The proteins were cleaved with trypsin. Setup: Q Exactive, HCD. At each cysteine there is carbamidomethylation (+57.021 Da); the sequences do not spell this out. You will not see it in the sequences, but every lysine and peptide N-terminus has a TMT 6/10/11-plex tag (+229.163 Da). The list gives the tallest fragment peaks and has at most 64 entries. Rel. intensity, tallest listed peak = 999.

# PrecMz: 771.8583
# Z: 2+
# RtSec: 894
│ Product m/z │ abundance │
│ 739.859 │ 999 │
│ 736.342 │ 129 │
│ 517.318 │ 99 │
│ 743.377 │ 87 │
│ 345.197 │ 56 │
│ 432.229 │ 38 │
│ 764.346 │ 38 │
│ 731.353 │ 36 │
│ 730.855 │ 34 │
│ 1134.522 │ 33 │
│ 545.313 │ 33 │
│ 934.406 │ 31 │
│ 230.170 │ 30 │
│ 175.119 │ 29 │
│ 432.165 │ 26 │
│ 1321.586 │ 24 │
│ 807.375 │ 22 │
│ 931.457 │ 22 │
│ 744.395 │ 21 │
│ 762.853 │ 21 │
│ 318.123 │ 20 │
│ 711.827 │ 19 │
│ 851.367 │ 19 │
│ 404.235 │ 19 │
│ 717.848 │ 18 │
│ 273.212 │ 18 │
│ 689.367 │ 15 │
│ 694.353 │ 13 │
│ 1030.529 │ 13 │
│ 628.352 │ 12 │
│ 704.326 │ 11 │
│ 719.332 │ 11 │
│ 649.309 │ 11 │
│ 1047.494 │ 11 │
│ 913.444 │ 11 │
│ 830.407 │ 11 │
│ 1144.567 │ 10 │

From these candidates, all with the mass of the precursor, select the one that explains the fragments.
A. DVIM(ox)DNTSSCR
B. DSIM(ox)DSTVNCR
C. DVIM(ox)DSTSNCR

Candidate B. Matched b and y ions: 2 for A, 8 for B and 2 for C.

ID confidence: 99%
Marked peaks:
ion	m/z
y1	175.12
whole tag	230.17
y2-17	318.12
b1	345.20
a2	404.24
y3-17	432.17
b2	432.23
a3	517.32
b3	545.31
b4-64	628.35
y5	649.31
y6	736.34
p-64^2	739.86
b5-64	743.38
p-18^2	762.85
b5	807.38
b6-64	830.41
y7	851.37
b7-64	931.46
y8-64	934.41
b8-64	1030.53
y9-64	1047.49
y10-64	1134.52
b9-64	1144.57